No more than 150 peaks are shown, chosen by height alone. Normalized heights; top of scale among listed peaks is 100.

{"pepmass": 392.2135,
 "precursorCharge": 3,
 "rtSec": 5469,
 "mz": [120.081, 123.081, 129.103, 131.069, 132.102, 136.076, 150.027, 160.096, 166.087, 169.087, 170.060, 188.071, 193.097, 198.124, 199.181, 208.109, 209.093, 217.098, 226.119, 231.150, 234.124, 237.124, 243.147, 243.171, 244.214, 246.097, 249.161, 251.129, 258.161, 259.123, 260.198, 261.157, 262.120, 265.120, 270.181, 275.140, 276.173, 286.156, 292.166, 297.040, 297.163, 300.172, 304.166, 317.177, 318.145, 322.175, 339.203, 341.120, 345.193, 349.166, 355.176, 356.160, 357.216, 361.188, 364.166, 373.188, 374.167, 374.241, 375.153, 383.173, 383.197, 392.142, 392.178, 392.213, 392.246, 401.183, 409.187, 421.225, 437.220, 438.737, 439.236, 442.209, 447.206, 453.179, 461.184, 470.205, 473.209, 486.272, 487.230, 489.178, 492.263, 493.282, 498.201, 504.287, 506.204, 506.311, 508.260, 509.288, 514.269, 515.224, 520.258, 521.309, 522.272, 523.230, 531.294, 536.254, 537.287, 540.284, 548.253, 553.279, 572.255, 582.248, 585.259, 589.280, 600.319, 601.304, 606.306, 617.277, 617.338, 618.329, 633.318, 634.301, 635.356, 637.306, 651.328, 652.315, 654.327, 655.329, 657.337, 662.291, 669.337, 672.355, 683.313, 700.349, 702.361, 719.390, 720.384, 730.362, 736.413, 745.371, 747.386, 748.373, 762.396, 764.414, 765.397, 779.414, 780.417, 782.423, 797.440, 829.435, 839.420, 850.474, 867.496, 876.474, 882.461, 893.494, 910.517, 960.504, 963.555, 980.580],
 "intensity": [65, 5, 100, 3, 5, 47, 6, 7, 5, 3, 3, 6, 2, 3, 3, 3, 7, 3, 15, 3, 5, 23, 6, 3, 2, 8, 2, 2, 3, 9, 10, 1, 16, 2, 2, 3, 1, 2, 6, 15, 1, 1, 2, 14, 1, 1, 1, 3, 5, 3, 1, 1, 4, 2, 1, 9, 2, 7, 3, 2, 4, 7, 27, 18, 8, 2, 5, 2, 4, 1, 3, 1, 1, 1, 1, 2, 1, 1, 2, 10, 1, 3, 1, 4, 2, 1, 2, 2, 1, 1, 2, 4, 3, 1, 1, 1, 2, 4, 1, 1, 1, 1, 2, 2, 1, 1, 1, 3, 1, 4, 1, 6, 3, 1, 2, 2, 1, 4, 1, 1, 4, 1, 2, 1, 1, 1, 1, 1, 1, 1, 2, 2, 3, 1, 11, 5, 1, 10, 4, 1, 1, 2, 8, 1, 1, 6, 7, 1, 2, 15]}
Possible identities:
- TYKFNFNKL, 99%
Formula: C57H83N13O14
Monoisotopic mass: 1173.6182 Da
Precursor error: +0.4 ppm
Bond coverage: 7 of 8
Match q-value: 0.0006
Neutral mass: 1173.619 Da
Order not shown by the fragments: T1-Y2
Fragment ions: 120.081 immonium F; 132.102 y1; 136.076 immonium Y; 237.124 a2; 243.171 y2-NH3; 260.198 y2; 261.157 y4²⁺; 265.120 b2; 357.216 y3-NH3; 374.241 y3; 383.197 y6-NH3²⁺; 392.213 prec³⁺; 409.187 internal FNF; 439.236 internal YKF; 504.287 y4-NH3; 521.309 y4; 522.272 b8²⁺; 523.230 internal FNFN; 537.287 internal KFNF; 540.284 b4; 553.279 internal YKFN; 618.329 y5-NH3; 635.356 y5; 637.306 b5-NH3; 654.327 b5; 765.397 y6-NH3; 782.423 y6; 893.494 y7-NH3; 910.517 y7

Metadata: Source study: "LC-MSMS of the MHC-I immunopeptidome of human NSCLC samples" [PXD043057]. This sample is of Homo sapiens origin. Sample details: material: lung tumor tissue; clinical group: non-small cell lung carcinoma; extract: MHC class I immunoprecipitation (W6/32), eluted peptides. Which protease was used? None; the peptides were measured undigested. MS instrument: orbitrap.